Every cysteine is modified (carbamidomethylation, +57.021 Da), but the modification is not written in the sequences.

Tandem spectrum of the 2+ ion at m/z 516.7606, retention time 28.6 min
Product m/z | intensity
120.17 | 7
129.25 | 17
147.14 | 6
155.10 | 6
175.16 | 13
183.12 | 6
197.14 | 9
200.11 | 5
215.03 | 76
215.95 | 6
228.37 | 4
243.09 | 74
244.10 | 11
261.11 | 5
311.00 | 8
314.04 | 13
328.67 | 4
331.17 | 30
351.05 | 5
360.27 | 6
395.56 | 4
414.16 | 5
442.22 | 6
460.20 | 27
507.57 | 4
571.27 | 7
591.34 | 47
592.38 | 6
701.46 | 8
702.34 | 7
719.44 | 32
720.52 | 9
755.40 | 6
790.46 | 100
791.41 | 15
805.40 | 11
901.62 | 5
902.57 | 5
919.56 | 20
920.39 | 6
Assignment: IEAQMEGVR (confidence 0.99)
Elemental formula: C42H73N13O15S
Precursor error: -0.3 ppm
Share of listed intensity explained: 77%
Backbone bonds with an ion: 7 of 8
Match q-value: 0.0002
Order taken from the database: G7-V8
Marked peaks:
- 175.16: y(1)
- 331.17: y(3)
- 460.20: y(4)
- 591.34: y(5)
- 719.44: y(6)
- 360.27: y(6)(2+)
- 790.46: y(7)
- 919.56: y(8)
- 243.09: b(2)
- 314.04: b(3)
- 701.46: y(6)-H2O
- 901.62: y(8)-H2O
- 902.57: y(8)-NH3
- 215.03: a(2)
- 592.38: y(5) isotope
- 720.52: y(6) isotope
- 791.41: y(7) isotope
- 920.39: y(8) isotope

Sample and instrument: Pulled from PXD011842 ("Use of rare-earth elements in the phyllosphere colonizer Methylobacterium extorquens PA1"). Origin (species): Methylorubrum extorquens PA1. Conditions of this sample: strain: PA1; material: bacterial cells. Digest: trypsin. Instrument used: Orbitrap Fusion. Fragmentation used: HCD. Fragments were measured at unit resolution, so match them within 0.5 m/z.